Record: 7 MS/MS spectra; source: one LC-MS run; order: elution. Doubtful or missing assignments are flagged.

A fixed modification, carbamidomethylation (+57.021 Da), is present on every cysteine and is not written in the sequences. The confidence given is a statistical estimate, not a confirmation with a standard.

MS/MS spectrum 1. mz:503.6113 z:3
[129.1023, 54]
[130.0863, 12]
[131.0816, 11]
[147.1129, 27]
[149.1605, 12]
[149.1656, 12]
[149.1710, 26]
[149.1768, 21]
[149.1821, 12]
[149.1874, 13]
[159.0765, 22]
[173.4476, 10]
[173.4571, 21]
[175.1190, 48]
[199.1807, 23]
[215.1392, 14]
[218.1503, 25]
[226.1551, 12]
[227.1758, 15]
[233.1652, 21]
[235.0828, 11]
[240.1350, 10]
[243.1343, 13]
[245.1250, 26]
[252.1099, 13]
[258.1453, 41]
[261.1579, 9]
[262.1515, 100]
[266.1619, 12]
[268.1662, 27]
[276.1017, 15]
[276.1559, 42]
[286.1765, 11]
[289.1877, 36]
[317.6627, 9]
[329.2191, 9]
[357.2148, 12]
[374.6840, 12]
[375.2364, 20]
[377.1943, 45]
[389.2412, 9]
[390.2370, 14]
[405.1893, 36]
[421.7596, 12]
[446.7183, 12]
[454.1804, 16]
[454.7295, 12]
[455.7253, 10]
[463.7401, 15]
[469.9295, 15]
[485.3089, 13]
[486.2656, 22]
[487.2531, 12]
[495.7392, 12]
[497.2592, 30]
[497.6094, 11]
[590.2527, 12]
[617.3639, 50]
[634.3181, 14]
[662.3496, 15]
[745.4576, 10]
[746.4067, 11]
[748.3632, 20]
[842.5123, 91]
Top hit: TGENHKPKLETVR
Probability: 99%
Mods: none
Formula: C64H109N21O21
Theoretical neutral mass: 1507.8107 Da
Ions assigned:
  842.5123 y7
  617.3639 y5
  175.1190 y1
  159.0765 b2
  486.2656 y4-H2O
  375.2364 y3
  469.9295 y12^3+
  487.2531 y4-NH3
  421.7596 y7^2+
  497.6094 prec-H2O^3+
  131.0816 a2
  745.4576 y6

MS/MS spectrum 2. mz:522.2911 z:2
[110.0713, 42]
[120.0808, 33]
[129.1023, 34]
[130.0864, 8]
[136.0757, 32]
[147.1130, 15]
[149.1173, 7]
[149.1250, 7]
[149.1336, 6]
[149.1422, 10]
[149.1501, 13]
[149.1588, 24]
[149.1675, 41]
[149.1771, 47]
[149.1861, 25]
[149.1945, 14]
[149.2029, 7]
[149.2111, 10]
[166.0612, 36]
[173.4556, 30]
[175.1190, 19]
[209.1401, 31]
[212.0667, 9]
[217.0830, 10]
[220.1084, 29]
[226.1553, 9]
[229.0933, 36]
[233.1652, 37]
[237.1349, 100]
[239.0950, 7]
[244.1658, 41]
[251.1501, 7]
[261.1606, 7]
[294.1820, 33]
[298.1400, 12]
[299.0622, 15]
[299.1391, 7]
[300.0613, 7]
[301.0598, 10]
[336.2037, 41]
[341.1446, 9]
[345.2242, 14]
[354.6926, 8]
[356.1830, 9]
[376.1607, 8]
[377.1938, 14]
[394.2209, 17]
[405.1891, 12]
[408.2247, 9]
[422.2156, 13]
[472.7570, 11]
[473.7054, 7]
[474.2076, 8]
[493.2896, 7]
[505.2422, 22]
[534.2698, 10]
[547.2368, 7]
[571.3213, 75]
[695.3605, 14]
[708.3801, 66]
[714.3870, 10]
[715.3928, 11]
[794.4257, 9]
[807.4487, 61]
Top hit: VHVHPEAVR
Probability: 99%
Mods: none
Formula: C46H74N16O12
Theoretical neutral mass: 1042.5672 Da
Ions assigned:
  237.1349 b2
  571.3213 y5
  708.3801 y6
  807.4487 y7
  110.0713 Imm-H
  336.2037 b3
  209.1401 a2
  175.1190 y1
  345.2242 y3
  298.1400 int. PEA
  472.7570 y8^2+
  354.6926 y6^2+

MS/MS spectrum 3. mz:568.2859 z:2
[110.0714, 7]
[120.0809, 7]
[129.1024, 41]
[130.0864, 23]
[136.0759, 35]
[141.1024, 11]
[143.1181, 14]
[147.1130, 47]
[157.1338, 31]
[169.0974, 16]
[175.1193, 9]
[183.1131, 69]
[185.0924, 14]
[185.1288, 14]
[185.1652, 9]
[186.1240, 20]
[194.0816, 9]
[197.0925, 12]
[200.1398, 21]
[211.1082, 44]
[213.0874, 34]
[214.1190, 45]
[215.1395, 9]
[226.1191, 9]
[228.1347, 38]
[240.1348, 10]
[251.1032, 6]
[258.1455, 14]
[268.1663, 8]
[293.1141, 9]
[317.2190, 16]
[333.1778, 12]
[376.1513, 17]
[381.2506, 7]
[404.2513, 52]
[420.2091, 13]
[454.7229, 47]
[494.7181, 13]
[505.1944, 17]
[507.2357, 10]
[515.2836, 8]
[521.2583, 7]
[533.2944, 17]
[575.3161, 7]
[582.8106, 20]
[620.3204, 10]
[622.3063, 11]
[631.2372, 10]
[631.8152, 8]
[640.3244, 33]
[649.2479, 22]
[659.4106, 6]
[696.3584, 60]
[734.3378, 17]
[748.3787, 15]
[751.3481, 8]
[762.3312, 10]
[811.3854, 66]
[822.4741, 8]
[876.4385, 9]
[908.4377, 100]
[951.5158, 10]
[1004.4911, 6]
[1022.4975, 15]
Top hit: LNPDYESGIK
Probability: 99%
Mods: none
Formula: C50H78N12O18
Theoretical neutral mass: 1134.5557 Da
Ions assigned:
  908.4377 y8
  811.3854 y7
  696.3584 y6
  404.2513 y4
  454.7229 y8^2+
  147.1130 y1
  211.1082 b2-NH3
  129.1024 y1-H2O
  228.1347 b2
  136.0759 Imm-Y
  213.0874 int. PD
  130.0864 y1-NH3
  649.2479 int. PDYESG
  200.1398 a2
  533.2944 y5
  505.1944 int. PDYE
  376.1513 int. PDY
  317.2190 y3
  185.0924 int. PD-CO
  258.1455 y5-H2O^2+
  293.1141 int. YE
  515.2836 y5-H2O

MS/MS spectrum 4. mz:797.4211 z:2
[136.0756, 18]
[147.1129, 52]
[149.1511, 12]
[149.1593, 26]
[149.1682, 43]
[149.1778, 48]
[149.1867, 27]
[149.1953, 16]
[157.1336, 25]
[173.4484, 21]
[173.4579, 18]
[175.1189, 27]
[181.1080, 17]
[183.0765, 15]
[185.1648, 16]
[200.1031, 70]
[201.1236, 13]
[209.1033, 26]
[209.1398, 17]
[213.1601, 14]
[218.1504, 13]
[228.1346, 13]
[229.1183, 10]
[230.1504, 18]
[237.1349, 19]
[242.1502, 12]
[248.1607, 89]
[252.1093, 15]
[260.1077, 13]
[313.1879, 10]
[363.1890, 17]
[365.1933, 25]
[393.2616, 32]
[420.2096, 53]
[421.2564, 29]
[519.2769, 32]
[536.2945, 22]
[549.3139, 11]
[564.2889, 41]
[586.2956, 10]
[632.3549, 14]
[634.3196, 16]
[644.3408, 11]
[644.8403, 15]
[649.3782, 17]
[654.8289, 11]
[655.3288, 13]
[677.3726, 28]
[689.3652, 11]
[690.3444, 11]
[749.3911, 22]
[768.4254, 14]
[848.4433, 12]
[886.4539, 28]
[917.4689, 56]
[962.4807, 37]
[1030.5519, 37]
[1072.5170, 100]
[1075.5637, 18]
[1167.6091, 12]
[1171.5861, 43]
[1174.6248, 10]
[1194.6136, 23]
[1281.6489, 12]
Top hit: AQLNHIGNNIVGDTK
Probability: 50%
Close rivals: AQLNHLGNNIVGDTK (50%)
I/L variants: identical fragment masses.
Ions assigned for the first candidate:
  248.1607 y2
  200.1031 b2
  917.4689 y9
  420.2096 y4
  147.1129 y1
  564.2889 b5
  1030.5519 y10
  962.4807 b9
  519.2769 y5
  677.3726 b6
  365.1933 y7-NH3^2+
  536.2945 a5
  1075.5637 b10
  230.1504 y2-H2O
  363.1890 y3
  649.3782 a6
  183.0765 b2-NH3
  252.1093 int. NH
  228.1346 int. LN
  1167.6091 y11
  848.4433 b8
  1281.6489 y12
  242.1502 int. QL
  689.3652 y13-NH3^2+
  313.1879 b3
  1174.6248 b11
Another precursor seems to contribute: VLAHVGEHAEVAGFR [z=2] - y1 175.1189, b2 213.1601, b4 421.2564, y5 549.3139, y7 749.3911, y8 886.4539, y10 1072.5170, y11 1171.5861

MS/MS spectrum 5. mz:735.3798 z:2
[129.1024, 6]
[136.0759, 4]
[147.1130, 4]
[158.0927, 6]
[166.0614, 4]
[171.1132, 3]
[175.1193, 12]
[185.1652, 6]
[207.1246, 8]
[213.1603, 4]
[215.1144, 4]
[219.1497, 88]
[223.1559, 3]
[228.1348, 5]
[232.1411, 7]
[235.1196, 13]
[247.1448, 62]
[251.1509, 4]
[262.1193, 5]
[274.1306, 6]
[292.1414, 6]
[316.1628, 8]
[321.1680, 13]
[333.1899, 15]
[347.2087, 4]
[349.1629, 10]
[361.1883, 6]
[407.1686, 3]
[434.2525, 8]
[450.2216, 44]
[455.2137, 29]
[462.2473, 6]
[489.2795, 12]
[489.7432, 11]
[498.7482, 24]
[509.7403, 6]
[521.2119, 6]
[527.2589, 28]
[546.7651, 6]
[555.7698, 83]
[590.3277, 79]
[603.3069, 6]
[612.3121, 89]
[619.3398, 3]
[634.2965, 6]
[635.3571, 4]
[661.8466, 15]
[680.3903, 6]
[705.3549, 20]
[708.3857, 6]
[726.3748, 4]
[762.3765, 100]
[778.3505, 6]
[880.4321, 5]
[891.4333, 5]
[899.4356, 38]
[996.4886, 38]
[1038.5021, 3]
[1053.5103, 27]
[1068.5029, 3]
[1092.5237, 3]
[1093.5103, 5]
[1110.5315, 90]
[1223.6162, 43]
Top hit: FVIGGPHGDTGVTGR
Probability: 99%
Mods: none
Formula: C64H100N20O20
Theoretical neutral mass: 1468.7423 Da
Ions assigned:
  762.3765 y8
  1110.5315 y12
  612.3121 y13^2+
  219.1497 a2
  555.7698 y12^2+
  590.3277 y6
  247.1448 b2
  450.2216 y9^2+
  1223.6162 y13
  899.4356 y9
  996.4886 y10
  527.2589 y11^2+
  1053.5103 y11
  498.7482 y10^2+
  705.3549 y7
  661.8466 y14^2+
  333.1899 y3
  235.1196 int. PH
  489.2795 y5
  175.1193 y1
  489.7432 y10-H2O^2+
  349.1629 int. GGPH
  207.1246 int. PH-CO
  316.1628 y3-NH3
  232.1411 y2
  603.3069 y13-H2O^2+
  680.3903 a7
  546.7651 y12-H2O^2+
  185.1652 int. VI-CO
  292.1414 int. GPH
  158.0927 y1-NH3
  708.3857 b7
  1093.5103 y12-NH3
  880.4321 b9
  228.1348 int. IGG
  215.1144 y2-NH3
  213.1603 int. VI
  726.3748 prec-H2O^2+
  407.1686 int. PHGD
  1038.5021 b11
  1092.5237 y12-H2O
  171.1132 int. IG

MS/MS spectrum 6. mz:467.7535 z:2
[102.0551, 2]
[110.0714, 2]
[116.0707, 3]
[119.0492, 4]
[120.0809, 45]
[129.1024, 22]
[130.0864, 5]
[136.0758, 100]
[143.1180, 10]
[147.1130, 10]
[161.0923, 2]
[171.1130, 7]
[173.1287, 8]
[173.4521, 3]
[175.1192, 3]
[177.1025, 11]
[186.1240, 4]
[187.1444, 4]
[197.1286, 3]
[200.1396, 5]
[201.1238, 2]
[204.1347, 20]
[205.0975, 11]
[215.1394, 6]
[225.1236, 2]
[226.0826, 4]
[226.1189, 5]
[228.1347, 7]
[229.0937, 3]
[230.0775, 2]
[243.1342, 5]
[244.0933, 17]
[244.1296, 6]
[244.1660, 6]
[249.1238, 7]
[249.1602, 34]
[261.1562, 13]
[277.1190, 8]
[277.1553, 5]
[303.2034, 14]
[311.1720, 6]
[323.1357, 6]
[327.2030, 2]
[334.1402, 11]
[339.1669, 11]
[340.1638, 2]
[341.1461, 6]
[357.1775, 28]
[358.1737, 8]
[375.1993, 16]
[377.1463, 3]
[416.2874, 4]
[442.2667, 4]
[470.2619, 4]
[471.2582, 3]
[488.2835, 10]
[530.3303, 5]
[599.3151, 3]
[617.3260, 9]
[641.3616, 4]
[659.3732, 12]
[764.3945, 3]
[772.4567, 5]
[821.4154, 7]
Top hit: LGFEINNK
Probability: 99%
Mods: none
Formula: C42H67N11O13
Theoretical neutral mass: 933.4920 Da
Ions assigned:
  120.0809 Imm-F
  357.1775 int. EIN
  129.1024 y1-H2O
  375.1993 y3
  261.1562 y2
  339.1669 int. EIN-H2O
  334.1402 int. GFE
  488.2835 y4
  147.1130 y1
  143.1180 a2
  617.3260 y5
  358.1737 y3-NH3
  171.1130 b2
  821.4154 y7
  244.1296 y2-NH3
  130.0864 y1-NH3
  599.3151 y5-H2O
  764.3945 y6
  471.2582 y4-NH3
  102.0551 Imm-E

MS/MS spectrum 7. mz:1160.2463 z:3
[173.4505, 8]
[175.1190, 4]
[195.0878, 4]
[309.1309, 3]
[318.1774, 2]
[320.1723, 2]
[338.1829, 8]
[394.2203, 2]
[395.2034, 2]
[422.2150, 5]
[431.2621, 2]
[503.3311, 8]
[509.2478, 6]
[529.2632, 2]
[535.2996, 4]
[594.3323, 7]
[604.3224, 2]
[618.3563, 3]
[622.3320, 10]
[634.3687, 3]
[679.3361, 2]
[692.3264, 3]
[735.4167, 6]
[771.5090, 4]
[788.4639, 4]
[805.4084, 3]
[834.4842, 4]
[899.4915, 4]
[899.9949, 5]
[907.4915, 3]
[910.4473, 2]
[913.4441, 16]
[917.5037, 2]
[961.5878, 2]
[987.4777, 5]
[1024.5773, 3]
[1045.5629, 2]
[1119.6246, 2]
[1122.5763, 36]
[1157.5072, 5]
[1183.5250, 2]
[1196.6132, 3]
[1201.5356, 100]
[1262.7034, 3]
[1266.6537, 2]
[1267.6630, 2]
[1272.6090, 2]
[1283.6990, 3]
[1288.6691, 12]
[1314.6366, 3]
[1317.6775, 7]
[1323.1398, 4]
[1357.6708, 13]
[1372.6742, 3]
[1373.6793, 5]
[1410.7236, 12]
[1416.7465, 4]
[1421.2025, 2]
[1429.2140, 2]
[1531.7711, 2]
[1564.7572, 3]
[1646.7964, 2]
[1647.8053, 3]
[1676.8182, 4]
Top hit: TVHGNIIVGPTASDVENKDDVGNTQEGLDTVRK
Probability: 90%
Mods: none
Formula: C145H240N44O55
Theoretical neutral mass: 3477.7336 Da
Ions assigned:
  622.3320 b6
  338.1829 b3
  503.3311 y4
  1317.6775 y12
  594.3323 a6
  735.4167 b7
  509.2478 b5
  422.2150 int. HGNI
  834.4842 b8
  788.4639 y7
  1416.7465 y13
  899.4915 y8-H2O
  1323.1398 y25^2+
  1647.8053 y15 13C
  309.1309 int. HGN
  618.3563 y5
  1314.6366 y25-NH3^2+
  1372.6742 y26^2+
  1646.7964 y15
  1531.7711 y14
  1429.2140 y27^2+
  320.1723 b3-H2O
  604.3224 b6-H2O
  1045.5629 y9
  917.5037 y8
  395.2034 b4

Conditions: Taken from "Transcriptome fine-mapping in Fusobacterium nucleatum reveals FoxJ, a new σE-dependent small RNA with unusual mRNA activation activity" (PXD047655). The sample originates from Fusobacterium nucleatum subsp. nucleatum ATCC 23726. Sample details: strain: ATCC 23726; material: cells; genome: NZ_CP028109.1. The proteins underwent trypsin digestion. Measured on Orbitrap Fusion (HCD).